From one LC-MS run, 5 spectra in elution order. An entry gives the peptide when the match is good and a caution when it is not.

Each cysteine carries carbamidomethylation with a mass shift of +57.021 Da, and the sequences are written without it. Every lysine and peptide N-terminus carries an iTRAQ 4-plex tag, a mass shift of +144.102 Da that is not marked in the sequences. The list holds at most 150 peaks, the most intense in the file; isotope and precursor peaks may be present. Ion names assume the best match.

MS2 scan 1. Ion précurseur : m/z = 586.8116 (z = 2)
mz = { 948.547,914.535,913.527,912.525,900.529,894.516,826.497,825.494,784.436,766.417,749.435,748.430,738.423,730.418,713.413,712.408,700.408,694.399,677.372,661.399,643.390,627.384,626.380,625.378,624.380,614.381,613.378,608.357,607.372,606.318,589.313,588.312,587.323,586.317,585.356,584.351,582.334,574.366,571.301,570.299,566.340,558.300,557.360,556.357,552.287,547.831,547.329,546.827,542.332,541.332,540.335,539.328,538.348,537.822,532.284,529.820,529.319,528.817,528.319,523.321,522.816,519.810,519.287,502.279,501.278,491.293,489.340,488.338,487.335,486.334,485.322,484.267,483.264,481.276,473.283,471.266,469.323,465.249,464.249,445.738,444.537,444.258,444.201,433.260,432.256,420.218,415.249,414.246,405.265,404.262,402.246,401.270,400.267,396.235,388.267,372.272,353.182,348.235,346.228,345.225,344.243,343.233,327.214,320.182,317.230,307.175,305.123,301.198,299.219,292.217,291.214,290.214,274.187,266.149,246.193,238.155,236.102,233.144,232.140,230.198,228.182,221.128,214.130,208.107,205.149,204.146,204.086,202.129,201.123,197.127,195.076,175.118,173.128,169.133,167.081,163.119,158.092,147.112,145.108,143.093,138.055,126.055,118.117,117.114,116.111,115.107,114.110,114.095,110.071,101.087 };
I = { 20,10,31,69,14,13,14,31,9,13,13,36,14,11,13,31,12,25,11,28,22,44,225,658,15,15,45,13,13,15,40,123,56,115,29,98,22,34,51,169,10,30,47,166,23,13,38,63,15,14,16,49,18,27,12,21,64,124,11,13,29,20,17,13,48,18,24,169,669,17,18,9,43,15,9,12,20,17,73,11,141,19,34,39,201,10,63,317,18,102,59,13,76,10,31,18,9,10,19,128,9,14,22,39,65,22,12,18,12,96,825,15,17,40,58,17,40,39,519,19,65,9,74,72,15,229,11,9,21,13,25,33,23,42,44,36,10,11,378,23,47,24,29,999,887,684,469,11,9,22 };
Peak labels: 114.110 (tag reporter); 115.107 (tag reporter); 116.111 (tag reporter); 117.114 (tag reporter); 118.117 (tag reporter isotope); 145.108 (cleaved tag); 169.133 (int PV-CO); 173.128 (int LS-CO); 197.127 (int PV); 201.123 (int LS); 204.146 (a1+); 205.149 (a1+ isotope); 232.140 (b1+); 233.144 (b1+ isotope); 274.187 (y1-NH3+); 291.214 (y1+); 292.217 (y1+ isotope); 317.230 (a2+); 327.214 (b2-H2O+); 345.225 (b2+); 346.228 (b2+ isotope); 372.272 (y2-H2O+); 404.262 (a3+); 405.265 (a3+ isotope); 414.246 (b3-H2O+); 415.249 (b3-H2O+ isotope); 432.256 (b3+); 433.260 (b3+ isotope); 469.323 (y3-H2O+); 487.335 (y3+); 488.338 (y3+ isotope); 489.340 (y3+ 2nd isotope); 491.293 (a4+); 501.278 (b4-H2O+); 502.279 (b4-H2O+ isotope); 519.287 (b4+); 537.822 (precursor-H3PO4++); 556.357 (y4-H3PO4+); 557.360 (y4-H3PO4+ isotope); 643.390 (y5-H3PO4+); 730.418 (y6-H3PO4+); 784.436 (b7-H3PO4+)
Shortlist:
1. SLSSS(ph)PVK (0.80)
2. SLS(ph)SSPVK (0.10)
3. SLSS(ph)SPVK (0.05)
These differ only in where the modification sits.

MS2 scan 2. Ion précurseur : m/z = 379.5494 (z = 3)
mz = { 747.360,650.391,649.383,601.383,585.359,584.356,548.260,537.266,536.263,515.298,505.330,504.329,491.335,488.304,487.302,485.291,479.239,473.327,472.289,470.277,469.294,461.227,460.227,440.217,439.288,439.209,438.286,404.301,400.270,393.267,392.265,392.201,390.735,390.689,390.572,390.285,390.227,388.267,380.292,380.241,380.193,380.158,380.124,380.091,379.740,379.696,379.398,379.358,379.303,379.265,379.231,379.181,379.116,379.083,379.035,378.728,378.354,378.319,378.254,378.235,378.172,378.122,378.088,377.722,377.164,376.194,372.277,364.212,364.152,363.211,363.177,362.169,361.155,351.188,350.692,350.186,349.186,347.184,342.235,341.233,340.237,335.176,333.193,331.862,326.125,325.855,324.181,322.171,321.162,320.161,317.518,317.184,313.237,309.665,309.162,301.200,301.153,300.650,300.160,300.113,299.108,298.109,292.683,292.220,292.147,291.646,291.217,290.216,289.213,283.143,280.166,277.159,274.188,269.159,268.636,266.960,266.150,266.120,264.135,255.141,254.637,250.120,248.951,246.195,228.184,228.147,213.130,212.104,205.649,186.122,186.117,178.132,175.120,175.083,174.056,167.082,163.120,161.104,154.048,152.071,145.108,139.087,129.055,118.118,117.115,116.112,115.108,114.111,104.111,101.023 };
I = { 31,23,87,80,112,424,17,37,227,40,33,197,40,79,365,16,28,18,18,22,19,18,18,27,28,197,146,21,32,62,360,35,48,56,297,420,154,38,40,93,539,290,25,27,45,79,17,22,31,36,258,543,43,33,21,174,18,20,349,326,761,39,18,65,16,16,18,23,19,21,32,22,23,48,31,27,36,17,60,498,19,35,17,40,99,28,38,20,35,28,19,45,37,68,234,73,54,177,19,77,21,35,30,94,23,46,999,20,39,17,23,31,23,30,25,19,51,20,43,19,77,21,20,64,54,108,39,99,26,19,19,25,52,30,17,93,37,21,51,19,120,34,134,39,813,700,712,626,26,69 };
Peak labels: 114.111 (tag reporter); 115.108 (tag reporter); 116.112 (tag reporter); 117.115 (tag reporter); 118.118 (tag reporter isotope); 212.104 (int PN); 274.188 (y1-NH3+); 291.217 (y1+); 292.220 (y1+ isotope); 292.683 (y4-NH3++); 326.125 (b1+); 341.233 (b2-H3PO4+); 342.235 (b2-H3PO4+ isotope); 372.277 (y2-H2O+); 390.285 (y2+); 438.286 (b3-H3PO4+); 439.209 (b2+); 439.288 (b3-H3PO4+ isotope); 487.302 (y3-NH3+); 488.304 (y3-NH3+ isotope); 504.329 (y3+); 505.330 (y3+ isotope); 536.263 (b3+); 537.266 (b3+ isotope); 584.356 (y4-NH3+); 585.359 (y4-NH3+ isotope); 601.383 (y4+); 649.383 (b5-H3PO4+); 650.391 (b5-H3PO4+ isotope); 747.360 (b5+)
Shortlist:
1. T(ph)LPPNVK (0.99)
Mods: phosphorylation on T1 | Calculated mass: 1135.6246 Da | Precursor error: +1.6 ppm

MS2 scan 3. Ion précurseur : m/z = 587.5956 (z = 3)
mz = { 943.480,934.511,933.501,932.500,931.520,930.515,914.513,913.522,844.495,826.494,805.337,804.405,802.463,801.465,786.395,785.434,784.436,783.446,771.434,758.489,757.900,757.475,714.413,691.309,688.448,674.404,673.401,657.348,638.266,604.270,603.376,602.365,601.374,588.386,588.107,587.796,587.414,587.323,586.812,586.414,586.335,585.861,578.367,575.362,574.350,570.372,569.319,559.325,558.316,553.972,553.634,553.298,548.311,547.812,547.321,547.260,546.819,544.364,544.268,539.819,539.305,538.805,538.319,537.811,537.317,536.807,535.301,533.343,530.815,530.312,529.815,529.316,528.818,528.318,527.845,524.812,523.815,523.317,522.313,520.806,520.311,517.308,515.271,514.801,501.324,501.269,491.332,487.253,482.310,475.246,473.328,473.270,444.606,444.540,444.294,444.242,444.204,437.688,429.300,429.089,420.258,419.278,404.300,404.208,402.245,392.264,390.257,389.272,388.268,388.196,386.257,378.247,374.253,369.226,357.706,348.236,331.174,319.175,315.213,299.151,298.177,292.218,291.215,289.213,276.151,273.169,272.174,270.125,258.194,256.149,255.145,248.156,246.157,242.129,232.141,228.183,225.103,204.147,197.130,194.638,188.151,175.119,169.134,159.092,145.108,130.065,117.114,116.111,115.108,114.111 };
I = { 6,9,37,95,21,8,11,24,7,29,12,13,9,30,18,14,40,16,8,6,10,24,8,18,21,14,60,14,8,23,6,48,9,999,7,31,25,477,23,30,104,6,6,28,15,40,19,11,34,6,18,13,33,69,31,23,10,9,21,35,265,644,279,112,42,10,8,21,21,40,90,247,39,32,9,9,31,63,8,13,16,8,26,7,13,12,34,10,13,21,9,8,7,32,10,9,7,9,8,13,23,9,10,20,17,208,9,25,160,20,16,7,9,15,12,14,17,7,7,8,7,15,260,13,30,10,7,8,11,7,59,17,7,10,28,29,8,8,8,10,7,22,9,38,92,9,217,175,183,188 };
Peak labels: 114.111 (tag reporter); 115.108 (tag reporter); 116.111 (tag reporter); 117.114 (tag reporter); 145.108 (cleaved tag); 159.092 (W immonium); 188.151 (a1+); 194.638 (y2++); 291.215 (y1+); 292.218 (y1+ isotope); 331.174 (b2+); 357.706 (y5-H2O++); 388.268 (y2+); 389.272 (y2+ isotope); 574.350 (y3+); 604.270 (b5+); 691.309 (b6+); 714.413 (y5-H2O+); 771.434 (y6-H2O+); 805.337 (b7+)
Shortlist:
1. ADSEGSNS(ph)GGTWPK (0.50)
2. ADSEGSNSGGT(ph)WPK (0.35)
These differ only in where the modification sits.

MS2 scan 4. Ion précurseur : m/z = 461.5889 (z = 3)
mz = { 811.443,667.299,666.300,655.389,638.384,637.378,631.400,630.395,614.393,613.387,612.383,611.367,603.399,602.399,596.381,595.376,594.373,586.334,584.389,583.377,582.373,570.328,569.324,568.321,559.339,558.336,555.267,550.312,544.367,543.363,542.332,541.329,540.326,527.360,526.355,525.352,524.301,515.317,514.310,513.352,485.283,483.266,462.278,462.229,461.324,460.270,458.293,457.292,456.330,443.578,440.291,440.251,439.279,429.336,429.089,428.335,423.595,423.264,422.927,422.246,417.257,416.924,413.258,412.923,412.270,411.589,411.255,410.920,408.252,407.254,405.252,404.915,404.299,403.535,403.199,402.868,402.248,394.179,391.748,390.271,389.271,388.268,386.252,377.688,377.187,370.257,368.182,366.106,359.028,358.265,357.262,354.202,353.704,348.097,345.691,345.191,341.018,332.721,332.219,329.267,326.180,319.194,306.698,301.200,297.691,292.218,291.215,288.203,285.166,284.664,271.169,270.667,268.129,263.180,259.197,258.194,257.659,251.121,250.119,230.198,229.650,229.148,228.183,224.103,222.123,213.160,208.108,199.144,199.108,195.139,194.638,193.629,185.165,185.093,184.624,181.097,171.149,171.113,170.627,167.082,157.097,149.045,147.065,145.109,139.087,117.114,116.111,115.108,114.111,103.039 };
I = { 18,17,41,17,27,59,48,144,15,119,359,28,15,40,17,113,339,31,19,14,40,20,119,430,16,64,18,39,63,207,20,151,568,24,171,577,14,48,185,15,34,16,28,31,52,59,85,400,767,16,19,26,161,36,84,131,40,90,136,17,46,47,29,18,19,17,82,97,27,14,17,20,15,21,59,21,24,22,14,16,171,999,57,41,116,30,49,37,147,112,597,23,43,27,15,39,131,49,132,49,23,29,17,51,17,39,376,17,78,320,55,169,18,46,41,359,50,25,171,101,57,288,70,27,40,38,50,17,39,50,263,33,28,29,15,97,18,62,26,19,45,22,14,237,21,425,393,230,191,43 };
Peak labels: 114.111 (tag reporter); 115.108 (tag reporter); 116.111 (tag reporter); 117.114 (tag reporter); 145.109 (cleaved tag); 157.097 (int SP-CO); 167.082 (int SP-H2O); 171.113 (int PT-CO); 171.149 (int VV-CO); 181.097 (int PT-H2O); 185.093 (int SP); 194.638 (y2++); 195.139 (y2++ isotope); 199.108 (int PT); 199.144 (int VV); 229.148 (y3-H3PO4++); 229.650 (y3-H3PO4++ isotope); 230.198 (a1+); 258.194 (b1+); 259.197 (b1+ isotope); 291.215 (y1+); 292.218 (y1+ isotope); 329.267 (a2+); 348.097 (int PTS(ph)-H2O); 357.262 (b2+); 358.265 (b2+ isotope); 366.106 (int PTS(ph)); 368.182 (y5-H2O++); 370.257 (y2-H2O+); 377.187 (y5++); 377.688 (y5++ isotope); 388.268 (y2+); 389.271 (y2+ isotope); 390.271 (y2+ 2nd isotope); 428.335 (a3+); 429.336 (a3+ isotope); 456.330 (b3+); 457.292 (y3-H3PO4+); 458.293 (y3-H3PO4+ isotope); 525.352 (b4-H2O+); 526.355 (b4-H2O+ isotope); 527.360 (b4-H2O+ 2nd isotope); 543.363 (b4+); 544.367 (b4+ isotope); 555.267 (y3+); 558.336 (y4-H3PO4+); 559.339 (y4-H3PO4+ isotope); 602.399 (a5+); 603.399 (a5+ isotope); 612.383 (b5-H2O+); 613.387 (b5-H2O+ isotope); 614.393 (b5-H2O+ 2nd isotope); 630.395 (b5+); 631.400 (b5+ isotope); 655.389 (y5-H3PO4+)
Shortlist:
1. LVVSSPTS(ph)PK (0.99)
Mods: phosphorylation on S8 | Calculated mass: 1381.7462 Da | Precursor error: -0.9 ppm

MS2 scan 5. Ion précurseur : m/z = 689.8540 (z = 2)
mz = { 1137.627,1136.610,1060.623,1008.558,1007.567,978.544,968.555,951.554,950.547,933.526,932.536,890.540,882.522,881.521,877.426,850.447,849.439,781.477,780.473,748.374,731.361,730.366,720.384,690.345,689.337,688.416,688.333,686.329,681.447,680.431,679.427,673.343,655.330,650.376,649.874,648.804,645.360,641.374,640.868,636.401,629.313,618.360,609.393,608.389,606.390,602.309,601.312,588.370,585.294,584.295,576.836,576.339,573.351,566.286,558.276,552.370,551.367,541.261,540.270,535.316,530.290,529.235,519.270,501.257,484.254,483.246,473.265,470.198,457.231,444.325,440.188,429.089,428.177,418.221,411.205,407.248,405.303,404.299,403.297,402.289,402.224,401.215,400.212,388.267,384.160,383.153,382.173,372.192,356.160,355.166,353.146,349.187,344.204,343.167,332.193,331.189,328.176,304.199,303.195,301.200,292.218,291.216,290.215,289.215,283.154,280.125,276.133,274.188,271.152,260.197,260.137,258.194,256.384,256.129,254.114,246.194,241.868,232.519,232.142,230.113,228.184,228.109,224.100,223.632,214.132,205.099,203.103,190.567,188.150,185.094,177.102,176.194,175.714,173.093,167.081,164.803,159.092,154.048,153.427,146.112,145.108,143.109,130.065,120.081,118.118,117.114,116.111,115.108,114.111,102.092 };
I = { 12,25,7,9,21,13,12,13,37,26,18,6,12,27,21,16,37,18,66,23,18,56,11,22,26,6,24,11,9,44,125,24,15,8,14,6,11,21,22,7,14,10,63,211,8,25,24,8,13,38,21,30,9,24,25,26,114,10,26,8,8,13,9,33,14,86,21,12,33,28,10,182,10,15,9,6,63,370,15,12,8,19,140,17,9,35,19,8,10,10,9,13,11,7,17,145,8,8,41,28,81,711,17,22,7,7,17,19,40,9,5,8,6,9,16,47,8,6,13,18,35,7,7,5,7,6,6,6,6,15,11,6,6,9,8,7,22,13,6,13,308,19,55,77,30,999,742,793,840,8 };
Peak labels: 114.111 (tag reporter); 115.108 (tag reporter); 116.111 (tag reporter); 117.114 (tag reporter); 118.118 (tag reporter isotope); 120.081 (F immonium); 145.108 (cleaved tag); 146.112 (cleaved tag isotope); 159.092 (W immonium); 173.093 (int TA); 177.102 (int GF-CO); 185.094 (int TT-H2O); 203.103 (int TT); 205.099 (int GF); 230.113 (int TAG); 274.188 (y1-NH3+); 276.133 (int AGF); 291.216 (y1+); 292.218 (y1+ isotope); 303.195 (a1+); 304.199 (a1+ isotope); 331.189 (b1+); 332.193 (b1+ isotope); 400.212 (b2-H3PO4+); 401.215 (b2-H3PO4+ isotope); 404.299 (y2+); 405.303 (y2+ isotope); 501.257 (b3-H3PO4+); 551.367 (y3+); 552.370 (y3+ isotope); 602.309 (b4-H3PO4+); 608.389 (y4+); 609.393 (y4+ isotope); 640.868 (precursor-H3PO4++); 641.374 (precursor-H3PO4++ isotope); 673.343 (b5-H3PO4+); 679.427 (y5+); 680.431 (y5+ isotope); 730.366 (b6-H3PO4+); 780.473 (y6+); 781.477 (y6+ isotope); 877.426 (b7-H3PO4+); 881.521 (y7+); 882.522 (y7+ isotope); 950.547 (y8-H3PO4+); 951.554 (y8-H3PO4+ isotope)
Shortlist:
1. WS(ph)TTAGFLK (0.65)
2. WST(ph)TAGFLK (0.25)
3. WSTT(ph)AGFLK (0.10)
These differ only in where the modification sits.

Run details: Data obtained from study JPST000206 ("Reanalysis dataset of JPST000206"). Material from Homo sapiens was analysed. Quantitative phosphoproteomics comparing a metastatic clone of the colorectal cancer cell line HCT116 with its non-metastatic parent clone. Conditions of this sample: strain: HCT116; material: cells; extract: IMAC phosphopeptide enrichment; itraq mix: metastatic clone (116, 117) and non-metastatic parent clone (114, 115). enzyme=trypsin. Mass spectrometer: LTQ Orbitrap Velos.